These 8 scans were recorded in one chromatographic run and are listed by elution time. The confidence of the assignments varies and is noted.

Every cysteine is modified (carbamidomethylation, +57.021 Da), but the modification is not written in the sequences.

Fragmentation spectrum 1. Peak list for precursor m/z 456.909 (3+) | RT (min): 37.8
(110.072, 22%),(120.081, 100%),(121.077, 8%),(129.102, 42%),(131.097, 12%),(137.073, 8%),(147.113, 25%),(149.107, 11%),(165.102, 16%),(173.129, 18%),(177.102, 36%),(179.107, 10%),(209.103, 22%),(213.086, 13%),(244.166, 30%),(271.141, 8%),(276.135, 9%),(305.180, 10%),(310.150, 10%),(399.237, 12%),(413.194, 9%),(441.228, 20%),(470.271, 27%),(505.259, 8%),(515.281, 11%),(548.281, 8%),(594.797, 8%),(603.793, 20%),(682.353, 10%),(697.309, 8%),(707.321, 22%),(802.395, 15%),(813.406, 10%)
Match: KAAGAAPDATAEAPK
Assignment confidence: confident
PTMs: none | Share of listed intensity explained: 33% | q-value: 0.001
Fragment annotation:
  129.102 y1-H2O
  244.166 y2
  470.271 b6
  147.113 y1
  441.228 y9-H2O(2+)
  802.395 y8
  399.237 b5
  515.281 y5
  682.353 b8
  271.141 internal AAGA

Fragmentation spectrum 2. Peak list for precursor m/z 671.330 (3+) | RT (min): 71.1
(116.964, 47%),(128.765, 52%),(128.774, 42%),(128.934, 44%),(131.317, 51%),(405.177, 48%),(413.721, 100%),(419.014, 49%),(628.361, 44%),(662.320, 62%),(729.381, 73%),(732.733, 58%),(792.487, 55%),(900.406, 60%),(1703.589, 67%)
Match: KAAAAADDADAVDPPTTPGEK selected as M+1
Assignment confidence: possible
Fragment annotation:
  413.721 y8(2+)
  729.381 y7
  900.406 b10

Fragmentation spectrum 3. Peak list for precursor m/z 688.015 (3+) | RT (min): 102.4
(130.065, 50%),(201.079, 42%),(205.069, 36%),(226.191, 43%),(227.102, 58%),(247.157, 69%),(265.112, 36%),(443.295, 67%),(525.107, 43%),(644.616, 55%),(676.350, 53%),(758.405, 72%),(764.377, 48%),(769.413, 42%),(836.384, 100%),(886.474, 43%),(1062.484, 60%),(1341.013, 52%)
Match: RAVYWCPELQAEDPAKK selected as M+1
Assignment confidence: probable
PTMs: only the fixed ones | Share of listed intensity explained: 47% | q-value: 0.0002
Fragment annotation:
  836.384 b6
  758.405 y7
  443.295 y4
  1062.484 b8
  227.102 internal PE
  676.350 b5
  886.474 y8

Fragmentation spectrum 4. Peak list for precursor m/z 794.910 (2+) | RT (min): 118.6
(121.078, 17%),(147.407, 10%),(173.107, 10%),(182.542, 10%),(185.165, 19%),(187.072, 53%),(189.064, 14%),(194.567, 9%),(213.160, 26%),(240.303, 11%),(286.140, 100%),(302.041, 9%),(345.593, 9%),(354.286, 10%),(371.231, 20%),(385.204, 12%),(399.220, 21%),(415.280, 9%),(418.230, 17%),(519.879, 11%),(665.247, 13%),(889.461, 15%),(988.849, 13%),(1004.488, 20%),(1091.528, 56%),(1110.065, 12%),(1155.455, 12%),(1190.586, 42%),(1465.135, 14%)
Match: GEVIVSDLQTEN[Deamidated]GVK
Assignment confidence: probable
PTMs: deamidation on N12 | Share of listed intensity explained: 66% | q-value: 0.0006
Fragment annotation:
  286.140 b3
  1091.528 y10
  187.072 b2
  1190.586 y11
  213.160 internal VI
  399.220 b4
  1004.488 y9
  371.231 a4
  185.165 internal VI-CO
  418.230 y4
  889.461 y8

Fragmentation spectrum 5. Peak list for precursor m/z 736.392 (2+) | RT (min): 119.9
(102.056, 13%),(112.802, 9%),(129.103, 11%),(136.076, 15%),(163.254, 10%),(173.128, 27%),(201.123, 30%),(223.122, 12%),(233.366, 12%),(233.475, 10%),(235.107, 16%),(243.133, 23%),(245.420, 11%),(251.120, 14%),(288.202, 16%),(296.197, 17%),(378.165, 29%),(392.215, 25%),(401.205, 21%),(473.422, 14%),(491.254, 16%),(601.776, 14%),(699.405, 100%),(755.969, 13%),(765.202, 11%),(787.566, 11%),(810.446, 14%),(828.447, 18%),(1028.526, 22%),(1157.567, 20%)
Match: ISLEAEEPPITSGK selected as M+1
Assignment confidence: probable
PTMs: none | Share of listed intensity explained: 57% | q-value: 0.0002
Fragment annotation:
  699.405 y7
  201.123 b2
  173.128 a2
  392.215 y4
  243.133 internal LE
  1028.526 y10
  401.205 internal SLEA
  1157.567 y11
  828.447 y8
  296.197 b3-H2O
  102.056 E immonium
  129.103 y1-H2O

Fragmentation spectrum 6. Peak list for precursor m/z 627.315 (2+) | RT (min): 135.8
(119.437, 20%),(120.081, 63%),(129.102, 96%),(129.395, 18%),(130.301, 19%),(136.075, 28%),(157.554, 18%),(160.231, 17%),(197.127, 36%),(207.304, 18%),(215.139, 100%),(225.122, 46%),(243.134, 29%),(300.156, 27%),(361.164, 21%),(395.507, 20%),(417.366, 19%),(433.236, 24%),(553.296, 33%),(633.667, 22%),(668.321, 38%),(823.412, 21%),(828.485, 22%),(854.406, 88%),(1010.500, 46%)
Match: ELGVWDSYGVK selected as M+1
Assignment confidence: confident
PTMs: none | Share of listed intensity explained: 60% | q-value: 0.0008
Fragment annotation:
  215.139 a2
  129.102 y1-H2O
  854.406 y7
  225.122 b2-H2O
  1010.500 y9
  668.321 y6
  553.296 y5
  243.134 b2
  136.075 Y immonium
  300.156 b3

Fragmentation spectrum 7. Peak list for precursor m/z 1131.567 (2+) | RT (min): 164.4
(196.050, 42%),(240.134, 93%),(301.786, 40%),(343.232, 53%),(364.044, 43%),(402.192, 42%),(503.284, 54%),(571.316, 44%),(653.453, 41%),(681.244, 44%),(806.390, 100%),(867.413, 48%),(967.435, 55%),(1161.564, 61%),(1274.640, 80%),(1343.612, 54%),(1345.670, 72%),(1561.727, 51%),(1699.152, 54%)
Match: VSALEAESEALNQLSTDDLAGK selected as M+1
Assignment confidence: probable
PTMs: none | Share of listed intensity explained: 47% | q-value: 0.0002
Fragment annotation:
  806.390 y8
  240.134 b3-H2O
  1274.640 y12
  1345.670 y13
  1161.564 y11
  503.284 y5
  571.316 b6

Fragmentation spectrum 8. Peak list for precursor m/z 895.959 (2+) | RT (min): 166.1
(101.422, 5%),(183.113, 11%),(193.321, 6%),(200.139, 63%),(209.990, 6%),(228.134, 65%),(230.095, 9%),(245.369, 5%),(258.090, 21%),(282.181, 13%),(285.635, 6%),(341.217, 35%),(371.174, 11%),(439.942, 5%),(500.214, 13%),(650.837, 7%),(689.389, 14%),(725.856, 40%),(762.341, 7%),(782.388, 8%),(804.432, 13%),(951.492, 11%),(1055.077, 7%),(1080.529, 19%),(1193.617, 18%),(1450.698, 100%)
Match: NLIPCIEFDTVGAVSR
Assignment confidence: probable
PTMs: only the fixed ones | Share of listed intensity explained: 85% | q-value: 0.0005
Fragment annotation:
  1450.698 y13
  228.134 b2
  200.139 a2
  725.856 y13(2+)
  341.217 b3
  258.090 internal PC
  1080.529 y10
  1193.617 y11
  689.389 y7
  804.432 y8
  500.214 internal PCIE
  951.492 y9
  371.174 internal IPC
  230.095 internal PC-CO
  782.388 y14(2+)

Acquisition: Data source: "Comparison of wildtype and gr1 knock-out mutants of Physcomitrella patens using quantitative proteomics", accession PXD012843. The origin of the sample is Physcomitrium patens. 15N metabolic labelling of protonema, mill homogenisation, SDS extraction, FASP tryptic digestion; nanoLC C18 50 cm gradient on Q Exactive Plus, positive mode, top-12 HCD data-dependent acquisition. Recorded for this sample: material: protonema; treatment: high light; time: 1 h; mixed genotypes: wild type background (plastid roGFP2 sensor line) and gr1 knockout. The proteins had been digested by trypsin. Fragmentation type: HCD.